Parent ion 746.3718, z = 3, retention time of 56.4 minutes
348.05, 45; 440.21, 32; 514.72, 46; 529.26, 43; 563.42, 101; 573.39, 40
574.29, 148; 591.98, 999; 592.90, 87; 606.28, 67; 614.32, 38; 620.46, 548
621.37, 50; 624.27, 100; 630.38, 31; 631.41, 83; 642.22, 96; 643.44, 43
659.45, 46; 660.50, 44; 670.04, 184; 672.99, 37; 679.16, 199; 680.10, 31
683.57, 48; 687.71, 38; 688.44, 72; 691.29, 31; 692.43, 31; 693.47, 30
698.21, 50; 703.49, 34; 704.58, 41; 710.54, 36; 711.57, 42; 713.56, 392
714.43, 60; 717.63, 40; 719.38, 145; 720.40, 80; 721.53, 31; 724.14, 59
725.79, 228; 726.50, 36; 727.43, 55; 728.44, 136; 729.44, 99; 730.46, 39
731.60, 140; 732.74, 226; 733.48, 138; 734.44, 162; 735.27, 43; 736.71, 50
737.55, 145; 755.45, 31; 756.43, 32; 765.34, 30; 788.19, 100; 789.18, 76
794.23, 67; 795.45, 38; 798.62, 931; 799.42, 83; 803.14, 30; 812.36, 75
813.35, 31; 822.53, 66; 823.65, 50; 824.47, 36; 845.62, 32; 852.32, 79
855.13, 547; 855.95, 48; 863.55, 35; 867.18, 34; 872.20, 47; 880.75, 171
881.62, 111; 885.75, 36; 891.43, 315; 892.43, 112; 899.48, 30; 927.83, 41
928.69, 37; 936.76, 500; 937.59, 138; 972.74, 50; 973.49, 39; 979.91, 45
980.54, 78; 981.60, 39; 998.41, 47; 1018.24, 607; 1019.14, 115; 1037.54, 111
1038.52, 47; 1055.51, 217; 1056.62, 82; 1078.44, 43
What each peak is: y5 (631.41), y7 (891.43), y9^2+ (563.42), y10^2+ (591.98), y11^2+ (620.46), y12^2+ (670.04), y13^2+ (713.56), y15^2+ (798.62), y16^2+ (855.13), y17^2+ (936.76), y18^2+ (1018.24), y18^3+ (679.16), b4 (529.26), b5 (642.22), b6 (755.45), b7 (812.36), b8 (899.48), b10 (1055.51), b5-18 (624.27), b10-18 (1037.54), b7 isotope (813.35), y7 isotope (892.43), b10-18 isotope (1038.52), b10 isotope (1056.62)
Candidate peptides: {"TTYYLLGSVGGPHPYPEMVR": 0.99}
Modifications: none
Calculated monoisotopic mass: 2236.0987 Da
Error: -2.3 ppm

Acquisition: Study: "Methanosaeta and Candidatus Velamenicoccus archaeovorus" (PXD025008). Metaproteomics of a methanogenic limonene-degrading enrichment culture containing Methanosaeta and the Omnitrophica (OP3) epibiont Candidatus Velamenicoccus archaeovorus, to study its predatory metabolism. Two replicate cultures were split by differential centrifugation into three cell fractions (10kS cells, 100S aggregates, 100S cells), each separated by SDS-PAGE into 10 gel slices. Sample conditions: run type: fraction series; organism: Methanosaeta and Candidatus Velamenicoccus archaeovorus (enrichment culture); material: cells; medium: methanogenic medium with limonene as carbon source; extract: 10 000 S pellet (10kS cells); fraction: gel slice 02. The proteins had been digested by trypsin. Instrument: LTQ Orbitrap Velos (fragmentation by CID). Fragment tolerance: 0.5 m/z.